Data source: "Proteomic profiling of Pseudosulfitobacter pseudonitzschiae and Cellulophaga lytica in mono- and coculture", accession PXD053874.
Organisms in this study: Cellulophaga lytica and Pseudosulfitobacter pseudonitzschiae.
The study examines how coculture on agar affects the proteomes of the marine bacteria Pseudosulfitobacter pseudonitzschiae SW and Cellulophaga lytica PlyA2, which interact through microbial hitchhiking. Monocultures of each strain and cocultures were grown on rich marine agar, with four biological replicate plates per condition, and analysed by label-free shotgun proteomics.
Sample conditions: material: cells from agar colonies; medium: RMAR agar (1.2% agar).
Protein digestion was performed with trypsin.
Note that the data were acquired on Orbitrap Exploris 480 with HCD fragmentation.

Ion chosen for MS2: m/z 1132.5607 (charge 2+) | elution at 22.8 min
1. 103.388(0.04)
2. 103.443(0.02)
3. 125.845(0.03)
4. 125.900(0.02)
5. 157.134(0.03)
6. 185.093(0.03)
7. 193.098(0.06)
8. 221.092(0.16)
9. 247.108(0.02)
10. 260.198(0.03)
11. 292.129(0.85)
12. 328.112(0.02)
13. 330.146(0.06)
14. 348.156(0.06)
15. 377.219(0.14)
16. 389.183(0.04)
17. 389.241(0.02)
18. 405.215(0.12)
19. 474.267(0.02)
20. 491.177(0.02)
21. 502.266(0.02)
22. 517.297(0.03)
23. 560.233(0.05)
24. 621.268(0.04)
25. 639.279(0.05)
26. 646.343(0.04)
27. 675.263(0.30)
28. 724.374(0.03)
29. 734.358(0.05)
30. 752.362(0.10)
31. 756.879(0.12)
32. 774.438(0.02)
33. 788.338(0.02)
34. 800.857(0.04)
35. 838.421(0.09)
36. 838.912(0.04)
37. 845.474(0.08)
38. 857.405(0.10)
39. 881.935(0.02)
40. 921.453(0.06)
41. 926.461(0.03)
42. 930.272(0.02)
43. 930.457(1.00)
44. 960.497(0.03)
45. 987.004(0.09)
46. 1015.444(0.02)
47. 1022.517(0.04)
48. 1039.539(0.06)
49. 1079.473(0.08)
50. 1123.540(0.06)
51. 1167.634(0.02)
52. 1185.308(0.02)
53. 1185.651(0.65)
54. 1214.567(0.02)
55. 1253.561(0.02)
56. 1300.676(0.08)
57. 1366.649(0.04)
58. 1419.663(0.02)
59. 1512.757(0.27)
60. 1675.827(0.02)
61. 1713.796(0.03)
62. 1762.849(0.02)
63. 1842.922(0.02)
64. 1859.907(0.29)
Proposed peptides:
  GYAIPSYPDDPKDAKEQEIK	99%
Molecular formula: C101H154N24O35
Theoretical neutral mass: 2263.1008 Da
Explained intensity: 85%
Bond coverage: 15 of 19
Source protein: Isocitrate dehydrogenase [NADP] (Celly_0015, F0RFA8)
Position in protein: 102-121
Organism: Cellulophaga lytica
Neutral mass: 2263.107 Da
Order not shown by the fragments: G1-Y2, P8-D9, P11-K12, I19-K20
Fragment assignments: 930.46 y16^2+, 292.13 b3, 1185.65 y10, 675.26 int. PSYPDD, 1859.91 y16, 1512.76 y13, 221.09 b2, 377.22 a4, 405.22 b4, 756.88 y13^2+, 752.36 b7, 987.00 y17^2+, 838.42 y14^2+, 845.47 y7, 1300.68 y11, 1079.47 b10, 921.45 y16-H2O^2+, 193.10 a2, 330.15 int. PSY-H2O, 348.16 int. PSY, 560.23 int. PSYPD, 734.36 b7-H2O, 646.34 y5, 1022.52 y18^2+, 185.09 int. PS, 960.50 y8, 517.30 y4, 260.20 y2, 1167.63 y10-H2O, 389.24 y3, 1762.85 y15, 491.18 int. YPDD, 774.44 y6, 1675.83 y14, 881.94 y15^2+, 502.27 b5, 328.11 int. PDD